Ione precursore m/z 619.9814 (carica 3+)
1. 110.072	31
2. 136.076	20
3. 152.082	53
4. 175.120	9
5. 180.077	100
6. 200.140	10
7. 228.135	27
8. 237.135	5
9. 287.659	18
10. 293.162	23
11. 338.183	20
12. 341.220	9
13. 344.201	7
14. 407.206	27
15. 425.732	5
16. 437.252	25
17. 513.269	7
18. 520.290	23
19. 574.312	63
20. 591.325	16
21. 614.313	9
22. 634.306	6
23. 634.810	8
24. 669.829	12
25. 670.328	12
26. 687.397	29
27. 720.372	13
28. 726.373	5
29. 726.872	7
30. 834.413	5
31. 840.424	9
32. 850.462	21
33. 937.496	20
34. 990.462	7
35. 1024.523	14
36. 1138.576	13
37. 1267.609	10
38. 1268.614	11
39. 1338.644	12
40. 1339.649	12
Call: (+42.01)-HLNLAENSSYIHVYR 0.99
PTMs: acetylation on the N-terminus
Chemical formula: C83H124N24O25
Precursor error: +2.9 ppm
Matched intensity: 98%
Bonds covered: 14 of 14
Protein match: Protein kinase C and casein kinase substrate in neurons protein 1 (PACSIN1, Q9BY11)
Protein's organism: Homo sapiens
Neutral mass: 1856.922 Da
Order not shown by the fragments: none
Assigned peaks: 175.120 = y1; 338.183 = y2; 437.252 = y3; 574.312 = y4; 287.659 = y4++; 687.397 = y5; 344.201 = y5++; 850.462 = y6; 425.732 = y6++; 937.496 = y7; 1024.523 = y8; 1138.576 = y9; 1267.609 = y10; 634.306 = y10++; 1338.644 = y11; 669.829 = y11++; 726.373 = y12++; 180.077 = b1; 293.162 = b2; 407.206 = b3; 520.290 = b4; 591.325 = b5; 720.372 = b6; 834.413 = b7; 990.462 = b9-H2O; 152.082 = a1; 614.313 = precursor-NH3+++; 200.140 = internal LN-CO; 228.135 = internal LN; 237.135 = internal HV; 341.220 = internal LNL; 110.072 = immonium H; 136.076 = immonium Y; 634.810 = y10++ isotope; 670.328 = y11++ isotope; 726.872 = y12++ isotope; 1268.614 = y10 isotope; 1339.649 = y11 isotope

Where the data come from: The biological material was derived from Homo sapiens. Protein cleavage by trypsin. Fragmentation technique: HCD.